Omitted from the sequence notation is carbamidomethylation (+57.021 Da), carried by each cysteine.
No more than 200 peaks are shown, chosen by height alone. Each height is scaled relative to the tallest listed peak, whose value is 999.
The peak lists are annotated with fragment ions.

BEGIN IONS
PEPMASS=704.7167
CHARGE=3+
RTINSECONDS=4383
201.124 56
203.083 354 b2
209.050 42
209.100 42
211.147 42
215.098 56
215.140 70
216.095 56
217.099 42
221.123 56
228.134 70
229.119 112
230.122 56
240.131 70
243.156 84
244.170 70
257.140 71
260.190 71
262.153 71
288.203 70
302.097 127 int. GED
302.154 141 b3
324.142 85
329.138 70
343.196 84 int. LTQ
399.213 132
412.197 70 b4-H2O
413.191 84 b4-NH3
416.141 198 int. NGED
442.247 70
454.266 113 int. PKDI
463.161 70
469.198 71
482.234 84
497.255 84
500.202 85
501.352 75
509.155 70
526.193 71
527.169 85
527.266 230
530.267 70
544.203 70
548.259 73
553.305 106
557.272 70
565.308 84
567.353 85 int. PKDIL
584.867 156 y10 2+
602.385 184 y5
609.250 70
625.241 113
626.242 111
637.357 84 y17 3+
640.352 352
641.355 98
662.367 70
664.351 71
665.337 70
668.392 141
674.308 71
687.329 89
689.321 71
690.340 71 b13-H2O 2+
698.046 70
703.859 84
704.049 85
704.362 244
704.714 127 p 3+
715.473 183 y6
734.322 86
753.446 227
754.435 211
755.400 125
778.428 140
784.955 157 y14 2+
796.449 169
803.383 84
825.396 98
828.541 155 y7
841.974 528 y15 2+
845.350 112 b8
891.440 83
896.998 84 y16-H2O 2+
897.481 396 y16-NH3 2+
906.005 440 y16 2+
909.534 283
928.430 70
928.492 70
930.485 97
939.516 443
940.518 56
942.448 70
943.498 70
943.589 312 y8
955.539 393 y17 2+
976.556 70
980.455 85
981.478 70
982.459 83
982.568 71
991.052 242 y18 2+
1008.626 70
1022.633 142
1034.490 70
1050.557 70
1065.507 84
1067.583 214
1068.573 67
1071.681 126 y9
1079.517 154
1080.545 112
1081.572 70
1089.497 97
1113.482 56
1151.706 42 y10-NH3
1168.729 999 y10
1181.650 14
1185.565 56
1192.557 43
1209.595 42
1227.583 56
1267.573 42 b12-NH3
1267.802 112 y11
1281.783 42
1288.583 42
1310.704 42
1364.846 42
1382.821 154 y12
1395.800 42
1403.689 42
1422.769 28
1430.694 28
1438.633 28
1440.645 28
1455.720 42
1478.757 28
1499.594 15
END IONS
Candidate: MAVQNGEDVPKDILTQILK
Confidence: 99%
Runners-up: -
PTMs: none | Formula: C92H158N24O30S | Share of listed intensity explained: 40% | Bond coverage: 13 of 18 | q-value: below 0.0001 | Order taken from the database: G6-E7, T15-K19

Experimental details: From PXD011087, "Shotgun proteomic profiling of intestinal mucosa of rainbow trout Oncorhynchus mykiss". In terms of species, the sample is from Oncorhynchus mykiss. Experimental condition: material: posterior intestinal mucosa; treatment: Yersinia ruckeri biotype 2 (A7959-11) bath exposure; time: 3 days post exposure; extract: FASP tryptic digest. Digestion of the proteins employed trypsin. Mass spectrometer: TripleTOF 5600.